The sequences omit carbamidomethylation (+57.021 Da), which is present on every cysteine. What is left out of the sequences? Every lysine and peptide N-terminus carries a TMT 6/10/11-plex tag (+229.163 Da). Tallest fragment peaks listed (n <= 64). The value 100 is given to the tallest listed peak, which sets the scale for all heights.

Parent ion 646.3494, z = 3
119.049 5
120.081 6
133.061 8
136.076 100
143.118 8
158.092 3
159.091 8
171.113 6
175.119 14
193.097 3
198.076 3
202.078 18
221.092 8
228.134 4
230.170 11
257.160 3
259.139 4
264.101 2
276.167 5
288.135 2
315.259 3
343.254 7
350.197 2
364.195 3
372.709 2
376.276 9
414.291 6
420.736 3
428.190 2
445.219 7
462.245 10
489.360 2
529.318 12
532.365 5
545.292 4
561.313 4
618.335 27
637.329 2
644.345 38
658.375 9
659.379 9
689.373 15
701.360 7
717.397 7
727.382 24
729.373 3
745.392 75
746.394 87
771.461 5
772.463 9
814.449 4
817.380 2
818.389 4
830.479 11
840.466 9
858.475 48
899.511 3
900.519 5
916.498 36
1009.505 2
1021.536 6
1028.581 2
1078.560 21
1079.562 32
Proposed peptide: IAN[Deamidated]DTIYGLGAGVWTR [confident, 99%]
PTMs: deamidation on N3
Monoisotopic mass: 1936.0257 Da
Error: +0.3 ppm
Intensity explained: 82%
Bond coverage: 15 of 15
Precursor neutral mass: 1936.026 Da
Order not shown by the fragments: none
Assigned peaks:
y1	175.119
y2	276.167
y3	462.245
y4	561.313
y5	618.335
y6	689.373
y7	746.394
y9	916.498
y10	1079.562
b1	343.254
b2	414.291
b3	529.318
b4	644.345
b5	745.392
b6	858.475
b7	1021.536
b8	1078.560
y1-NH3	158.092
y2-NH3	259.139
y3-NH3	445.219
y7-NH3	729.373
b5-H2O	727.382
b6-H2O	840.466
a1	315.259
a5	717.397
a6	830.479
int GL-CO	143.118
int GL	171.113
int YG-CO	193.097
int YG	221.092
int GLG	228.134
int WT	288.135
immonium Y	136.076
immonium W	159.091
intact tag	230.170

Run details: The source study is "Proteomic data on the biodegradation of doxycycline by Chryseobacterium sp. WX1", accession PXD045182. Species sampled: Chryseobacterium sp. P567. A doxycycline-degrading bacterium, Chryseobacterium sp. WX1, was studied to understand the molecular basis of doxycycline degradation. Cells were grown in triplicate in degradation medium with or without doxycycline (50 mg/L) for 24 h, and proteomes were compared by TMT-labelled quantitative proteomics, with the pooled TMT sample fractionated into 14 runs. The sample: strain: WX1; material: cells; time: 24 h; medium: doxycycline degradation medium. Protease: trypsin. Data were collected with HCD fragmentation on Orbitrap Exploris 480.